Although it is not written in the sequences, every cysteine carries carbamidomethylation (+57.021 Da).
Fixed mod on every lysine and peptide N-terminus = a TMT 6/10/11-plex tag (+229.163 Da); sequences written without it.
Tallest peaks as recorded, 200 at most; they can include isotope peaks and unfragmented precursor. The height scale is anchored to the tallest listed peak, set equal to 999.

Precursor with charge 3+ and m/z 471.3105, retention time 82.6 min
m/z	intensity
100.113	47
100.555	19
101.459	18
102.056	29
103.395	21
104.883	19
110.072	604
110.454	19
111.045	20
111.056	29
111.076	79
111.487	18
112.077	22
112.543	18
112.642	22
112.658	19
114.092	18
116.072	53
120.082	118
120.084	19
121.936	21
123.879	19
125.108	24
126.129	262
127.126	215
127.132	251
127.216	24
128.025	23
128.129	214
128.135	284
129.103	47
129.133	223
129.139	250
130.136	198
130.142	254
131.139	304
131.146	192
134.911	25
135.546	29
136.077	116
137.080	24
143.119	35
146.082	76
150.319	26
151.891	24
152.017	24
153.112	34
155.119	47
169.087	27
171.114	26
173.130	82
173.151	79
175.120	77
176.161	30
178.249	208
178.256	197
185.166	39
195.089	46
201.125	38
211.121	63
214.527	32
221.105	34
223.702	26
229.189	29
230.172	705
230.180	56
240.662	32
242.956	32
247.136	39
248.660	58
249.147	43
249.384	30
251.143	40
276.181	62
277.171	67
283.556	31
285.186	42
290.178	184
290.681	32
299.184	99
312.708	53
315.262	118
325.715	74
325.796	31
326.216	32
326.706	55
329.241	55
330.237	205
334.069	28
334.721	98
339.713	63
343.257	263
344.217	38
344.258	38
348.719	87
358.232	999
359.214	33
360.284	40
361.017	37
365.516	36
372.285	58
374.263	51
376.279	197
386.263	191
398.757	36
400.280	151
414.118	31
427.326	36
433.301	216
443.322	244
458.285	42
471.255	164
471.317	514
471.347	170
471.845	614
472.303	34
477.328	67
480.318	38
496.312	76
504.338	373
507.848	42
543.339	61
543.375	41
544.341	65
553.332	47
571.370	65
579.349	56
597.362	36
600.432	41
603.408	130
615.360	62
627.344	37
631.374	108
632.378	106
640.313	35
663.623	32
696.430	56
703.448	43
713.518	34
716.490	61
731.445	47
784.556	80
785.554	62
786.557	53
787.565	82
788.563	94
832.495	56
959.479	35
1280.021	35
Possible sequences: {"IH[Oxidation]TVLVAGK": "moderate"}
Fragment ions: 230.17 -> tag ion; 110.07 -> imm H; 504.34 -> y3+; 131.14 -> tag reporter; 128.14 -> tag reporter; 343.26 -> b1+; 126.13 -> tag reporter; 130.14 -> tag reporter; 127.13 -> tag reporter; 129.14 -> tag reporter; 129.13 -> tag reporter; 433.30 -> y2+; 127.13 -> tag reporter; 128.13 -> tag reporter; 130.14 -> tag reporter; 376.28 -> y1+; 131.15 -> tag reporter; 290.18 -> b3-H2O++; 603.41 -> y4+; 315.26 -> a1+; 299.18 -> b3++; 348.72 -> b4++; 496.31 -> b2+; 339.71 -> b4-H2O++; 716.49 -> y5+; 248.66 -> b2++; 696.43 -> b4+; 579.35 -> b3-H2O+; 344.26 -> b1+ isotope; 597.36 -> b3+; 290.68 -> b3-H2O++ isotope

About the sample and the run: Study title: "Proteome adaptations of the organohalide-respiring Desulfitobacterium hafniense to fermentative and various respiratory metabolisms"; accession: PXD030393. Organism: Desulfitobacterium hafniense DCB-2. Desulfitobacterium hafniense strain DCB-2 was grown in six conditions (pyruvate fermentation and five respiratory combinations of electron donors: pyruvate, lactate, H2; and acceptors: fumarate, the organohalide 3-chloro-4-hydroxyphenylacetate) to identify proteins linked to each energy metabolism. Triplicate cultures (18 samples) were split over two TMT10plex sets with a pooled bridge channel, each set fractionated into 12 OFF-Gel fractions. Protease for the digest: trypsin. Spectra were acquired by HCD fragmentation; the instrument was Orbitrap Fusion Lumos.